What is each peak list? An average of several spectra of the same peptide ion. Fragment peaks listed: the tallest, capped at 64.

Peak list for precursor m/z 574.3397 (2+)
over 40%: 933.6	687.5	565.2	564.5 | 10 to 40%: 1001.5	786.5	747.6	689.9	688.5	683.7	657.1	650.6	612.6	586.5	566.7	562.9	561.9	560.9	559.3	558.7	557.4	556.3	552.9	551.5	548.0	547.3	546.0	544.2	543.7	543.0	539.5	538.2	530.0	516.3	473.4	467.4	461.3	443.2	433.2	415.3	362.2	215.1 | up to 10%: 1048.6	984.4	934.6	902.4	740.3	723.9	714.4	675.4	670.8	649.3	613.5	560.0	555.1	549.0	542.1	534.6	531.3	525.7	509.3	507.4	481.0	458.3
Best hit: VDFVTLNLVK
Certainty: very high
Elemental formula: C54H90N12O15; Calculated monoisotopic mass: 1146.6649 Da; Cleavages seen: 8 of 9; Source protein: Vacuolar protein sorting-associated protein 17 (vps17, Q9URW7); Position in protein: 403-412; Taxon: Schizosaccharomyces pombe; Stretches of unproven order: N7-L8
Interpreted peaks: 215.1 [b2] | 362.2 [b3] | 433.2 [a4] | 443.2 [b4-H2O] | 461.3 [b4] | 467.4 [y8++] | 473.4 [y4] | 565.2 [prec-H2O++] | 586.5 [y5] | 675.4 [b6] | 687.5 [y6] | 688.5 [y6 isotope] | 786.5 [y7] | 902.4 [b8] | 933.6 [y8] | 934.6 [y8 isotope] | 1001.5 [b9] | 1048.6 [y9]

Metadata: This sample is of Schizosaccharomyces pombe origin. Acquired with CID fragmentation. Low-resolution MS/MS; allow 0.5 m/z on fragment masses.